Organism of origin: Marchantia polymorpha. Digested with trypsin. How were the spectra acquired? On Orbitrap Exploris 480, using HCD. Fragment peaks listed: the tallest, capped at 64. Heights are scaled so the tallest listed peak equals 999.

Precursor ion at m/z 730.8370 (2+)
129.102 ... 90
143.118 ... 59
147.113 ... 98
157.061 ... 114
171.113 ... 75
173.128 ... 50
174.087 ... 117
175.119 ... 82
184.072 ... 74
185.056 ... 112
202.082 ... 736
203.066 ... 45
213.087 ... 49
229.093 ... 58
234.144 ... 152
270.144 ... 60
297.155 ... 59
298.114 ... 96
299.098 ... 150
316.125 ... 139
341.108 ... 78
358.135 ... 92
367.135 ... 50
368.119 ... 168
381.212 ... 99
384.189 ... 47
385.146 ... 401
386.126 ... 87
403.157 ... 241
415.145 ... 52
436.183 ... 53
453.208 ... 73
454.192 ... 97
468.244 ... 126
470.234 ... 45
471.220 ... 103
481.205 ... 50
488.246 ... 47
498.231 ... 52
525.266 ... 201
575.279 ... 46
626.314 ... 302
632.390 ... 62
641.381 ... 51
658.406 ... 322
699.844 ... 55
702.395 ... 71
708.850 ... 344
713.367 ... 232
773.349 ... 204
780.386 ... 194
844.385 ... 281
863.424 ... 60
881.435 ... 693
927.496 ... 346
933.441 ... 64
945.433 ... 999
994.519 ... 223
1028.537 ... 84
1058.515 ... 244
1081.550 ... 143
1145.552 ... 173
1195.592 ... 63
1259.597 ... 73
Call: SNNSITAM(ox)TGSFSK
Estimated confidence: 0.99
Mods: oxidation on M8 | Elemental formula: C59H97N17O24S | Theoretical neutral mass: 1459.6613 Da | Precursor mass error: -1.3 ppm | Matched intensity: 67% | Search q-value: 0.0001 | Neutral mass: 1459.659 Da | Order not fixed by the main ion series: S1-N2
Fragment annotation: y1 at 147.113; y2 at 234.144; y3 at 381.212; y4 at 468.244; y5 at 525.266; y6 at 626.314; y7 at 773.349; y8 at 844.385; y9 at 945.433; y10 at 1058.515; y11 at 1145.552; y12 at 1259.597; b2 at 202.082; b3 at 316.125; b4 at 403.157; y1-H2O at 129.102; y8-CH4SO at 780.386; y9-CH4SO at 881.435; y10-CH4SO at 994.519; y11-CH4SO at 1081.550; y12-CH4SO at 1195.592; b2-H2O at 184.072; b2-NH3 at 185.056; b3-H2O at 298.114; b3-NH3 at 299.098; b4-H2O at 385.146; b4-NH3 at 386.126; b5-H2O at 498.231; a2 at 174.087; internal-NN at 229.093